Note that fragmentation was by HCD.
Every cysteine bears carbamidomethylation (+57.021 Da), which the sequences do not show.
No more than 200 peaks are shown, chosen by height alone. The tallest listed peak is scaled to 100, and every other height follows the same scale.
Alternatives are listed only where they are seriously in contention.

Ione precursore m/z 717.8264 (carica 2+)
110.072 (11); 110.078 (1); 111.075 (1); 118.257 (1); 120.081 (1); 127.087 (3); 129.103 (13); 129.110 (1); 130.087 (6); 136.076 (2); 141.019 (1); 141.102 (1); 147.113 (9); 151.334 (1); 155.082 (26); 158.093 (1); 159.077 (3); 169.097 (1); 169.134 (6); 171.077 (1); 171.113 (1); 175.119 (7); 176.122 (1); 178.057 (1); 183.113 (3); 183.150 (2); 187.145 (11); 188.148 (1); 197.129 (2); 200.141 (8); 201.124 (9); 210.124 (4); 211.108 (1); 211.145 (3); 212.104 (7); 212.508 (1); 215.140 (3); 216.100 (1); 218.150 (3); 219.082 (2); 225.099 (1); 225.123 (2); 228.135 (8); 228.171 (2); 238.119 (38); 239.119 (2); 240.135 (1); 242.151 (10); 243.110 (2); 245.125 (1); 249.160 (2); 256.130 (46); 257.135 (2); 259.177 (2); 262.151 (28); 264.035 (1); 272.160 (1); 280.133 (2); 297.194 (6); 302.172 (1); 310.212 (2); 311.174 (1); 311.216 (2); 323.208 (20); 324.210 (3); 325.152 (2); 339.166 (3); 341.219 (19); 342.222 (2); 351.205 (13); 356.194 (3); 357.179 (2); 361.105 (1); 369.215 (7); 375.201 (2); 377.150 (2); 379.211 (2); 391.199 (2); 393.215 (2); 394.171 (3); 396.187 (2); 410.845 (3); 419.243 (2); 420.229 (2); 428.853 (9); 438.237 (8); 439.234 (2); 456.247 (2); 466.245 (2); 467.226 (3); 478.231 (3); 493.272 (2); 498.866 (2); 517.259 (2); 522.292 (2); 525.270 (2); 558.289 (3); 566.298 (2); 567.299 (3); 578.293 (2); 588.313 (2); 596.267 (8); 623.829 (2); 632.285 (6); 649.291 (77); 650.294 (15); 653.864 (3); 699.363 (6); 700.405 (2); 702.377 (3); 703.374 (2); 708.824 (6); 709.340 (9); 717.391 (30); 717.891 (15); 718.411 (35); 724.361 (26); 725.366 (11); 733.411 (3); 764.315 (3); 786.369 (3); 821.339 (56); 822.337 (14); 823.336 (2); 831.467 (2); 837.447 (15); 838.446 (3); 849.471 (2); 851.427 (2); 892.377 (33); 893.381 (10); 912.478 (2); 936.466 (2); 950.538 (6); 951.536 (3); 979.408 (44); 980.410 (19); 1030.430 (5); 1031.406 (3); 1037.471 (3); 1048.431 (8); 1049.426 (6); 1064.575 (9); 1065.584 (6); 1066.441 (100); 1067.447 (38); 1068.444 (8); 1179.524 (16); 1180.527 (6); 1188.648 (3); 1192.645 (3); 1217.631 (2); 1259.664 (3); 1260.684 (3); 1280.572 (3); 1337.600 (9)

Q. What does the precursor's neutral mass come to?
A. 1433.638 Da, obtained as 2 × (m/z − 1.00728).

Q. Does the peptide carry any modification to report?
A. None.

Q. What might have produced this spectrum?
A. PGTISSAGDGNSESR - confident

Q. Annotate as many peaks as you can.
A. 127.087 is a2, 155.082 is b2, 158.093 is y1-NH3, 159.077 is internal GT, 175.119 is y1, 176.122 is y1+i, 183.113 is internal IS-H2O, 187.145 is internal TI-CO, 188.148 is internal TI-CO+i, 197.129 is internal TI-H2O, 201.124 is internal IS, 215.140 is internal TI, 216.100 is internal SAG, 228.135 is a3, 238.119 is b3-H2O, 245.125 is y2-NH3, 256.130 is b3, 257.135 is b3+i, 262.151 is y2, 272.160 is internal GTI, 302.172 is internal TIS, 341.219 is a4, 342.222 is a4+i, 351.205 is b4-H2O, 369.215 is b4, 438.237 is b5-H2O, 456.247 is b5, 478.231 is y4, 525.270 is b6-H2O, 649.291 is y6, 650.294 is y6+i, 708.824 is p-H2O^2, 764.315 is y7, 786.369 is b9, 821.339 is y8, 822.337 is y8+i, 823.336 is y8+2i, 892.377 is y9, 893.381 is y9+i, 979.408 is y10, 980.410 is y10+i, 1048.431 is y11-H2O, 1049.426 is y11-H2O+i, 1066.441 is y11, 1067.447 is y11+i, 1068.444 is y11+2i, 1179.524 is y12, 1180.527 is y12+i, 1280.572 is y13, 1337.600 is y14

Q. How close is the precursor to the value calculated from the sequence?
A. The theoretical value, m/z 717.8264, yields a relative error of 0.0 ppm.

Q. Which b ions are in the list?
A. b2, b3, b4, b5 and b9.

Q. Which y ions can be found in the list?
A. y1, y2, y4, y6, y7, y8, y9, y10, y11, y12, y13 and y14.